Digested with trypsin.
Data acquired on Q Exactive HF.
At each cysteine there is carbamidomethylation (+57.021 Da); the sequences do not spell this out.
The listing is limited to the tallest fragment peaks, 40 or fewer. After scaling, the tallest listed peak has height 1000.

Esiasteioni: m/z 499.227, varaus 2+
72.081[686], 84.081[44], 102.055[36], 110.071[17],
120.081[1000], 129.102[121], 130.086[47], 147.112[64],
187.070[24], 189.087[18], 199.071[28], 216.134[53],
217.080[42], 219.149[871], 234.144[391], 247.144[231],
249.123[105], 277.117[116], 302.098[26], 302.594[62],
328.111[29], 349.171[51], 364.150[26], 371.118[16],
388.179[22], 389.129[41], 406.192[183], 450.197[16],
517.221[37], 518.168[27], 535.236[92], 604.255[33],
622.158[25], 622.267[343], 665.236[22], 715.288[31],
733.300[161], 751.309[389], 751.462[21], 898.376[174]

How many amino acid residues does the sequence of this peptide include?
Residues: 9.

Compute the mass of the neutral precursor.
With 1.00728 as the proton mass, (m/z − 1.00728) × 2 = 996.439 Da.

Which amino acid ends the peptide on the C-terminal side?
The residue is lysine (K).

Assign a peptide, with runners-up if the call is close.
VFESEGDSK, 0.99

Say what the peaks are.
120.081	immonium F
219.149	a2
72.081	immonium V
234.144	y2
751.309	y7
622.267	y6
247.144	b2
406.192	y4
898.376	y8
733.300	y7-H2O
129.102	y1-H2O
277.117	FE internal
249.123	FE-CO internal
535.236	y5
147.112	y1
216.134	y2-H2O
349.171	y3
130.086	y1-NH3
84.081	immonium K-NH3
217.080	ES internal
389.129	SEGD internal
517.221	y5-H2O
102.055	immonium E
604.255	y6-H2O
199.071	ES-H2O internal
364.150	FES internal
302.098	EGD internal
187.070	EG internal
388.179	y4-H2O
189.087	ES-CO internal

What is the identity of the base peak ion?
The peak at m/z 120.081 belongs to immonium F, i.e. the immonium ion of phenylalanine.

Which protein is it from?
Phosphatidylserine decarboxylase (ASPBRDRAFT_49221, A0A1L9U396), residues 142 to 150.

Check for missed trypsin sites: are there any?
Zero missed sites.